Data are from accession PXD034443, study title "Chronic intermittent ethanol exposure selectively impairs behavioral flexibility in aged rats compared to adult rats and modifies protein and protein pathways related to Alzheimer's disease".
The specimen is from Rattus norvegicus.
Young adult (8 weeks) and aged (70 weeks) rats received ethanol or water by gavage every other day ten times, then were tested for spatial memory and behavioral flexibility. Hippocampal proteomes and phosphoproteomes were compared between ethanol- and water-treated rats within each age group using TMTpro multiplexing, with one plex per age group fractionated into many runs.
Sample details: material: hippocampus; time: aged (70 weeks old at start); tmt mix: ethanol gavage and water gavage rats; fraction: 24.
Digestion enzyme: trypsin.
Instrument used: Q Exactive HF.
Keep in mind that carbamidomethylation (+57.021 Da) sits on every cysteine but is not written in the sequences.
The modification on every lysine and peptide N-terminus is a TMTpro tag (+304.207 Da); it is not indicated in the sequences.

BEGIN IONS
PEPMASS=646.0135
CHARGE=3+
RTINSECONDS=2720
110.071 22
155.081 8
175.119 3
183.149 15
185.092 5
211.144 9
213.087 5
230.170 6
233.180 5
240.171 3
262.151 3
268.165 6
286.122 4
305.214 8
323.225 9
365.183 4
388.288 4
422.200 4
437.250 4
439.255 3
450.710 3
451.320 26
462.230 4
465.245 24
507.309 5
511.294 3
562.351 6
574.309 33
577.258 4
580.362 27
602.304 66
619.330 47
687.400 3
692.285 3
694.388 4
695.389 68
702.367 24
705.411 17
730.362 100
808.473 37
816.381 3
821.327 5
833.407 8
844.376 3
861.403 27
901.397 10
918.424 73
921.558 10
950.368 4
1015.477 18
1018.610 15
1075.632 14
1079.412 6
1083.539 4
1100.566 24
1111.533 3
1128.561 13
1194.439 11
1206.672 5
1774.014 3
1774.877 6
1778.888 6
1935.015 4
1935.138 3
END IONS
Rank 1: CHQMGPLIDEK, probability 0.99
Modified residues: only the fixed ones
Formula: C71[13C]14H140N18[15N]4O24S2
Calculated monoisotopic mass: 1935.0203 Da
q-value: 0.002
Protein match: RCG55706 (Stam, A0A0G2K9W6)
Location: 338-348
Organism: Rattus norvegicus
Measured neutral mass: 1935.019 Da
Peptide ends: one end was not made by the enzyme
Order not shown by the fragments: none
Matched peaks: 110.071 imm. H; 155.081 int. GP; 183.149 int. PL-28; 211.144 int. PL; 268.165 int. GPL; 286.122 int. MGP; 305.214 intact tag; 422.200 b4-18(2+); 437.250 a1; 439.255 int. PLID; 450.710 b5-18(2+); 451.320 y1; 465.245 b1; 562.351 y2-18; 574.309 a2; 580.362 y2; 602.304 b2; 695.389 y3; 702.367 a3; 730.362 b3; 808.473 y4; 833.407 a4; 844.376 b4-17; 861.403 b4; 901.397 b5-17; 918.424 b5; 921.558 y5; 1015.477 b6; 1018.610 y6; 1075.632 y7; 1100.566 a7; 1111.533 b7-17; 1128.561 b7; 1206.672 y8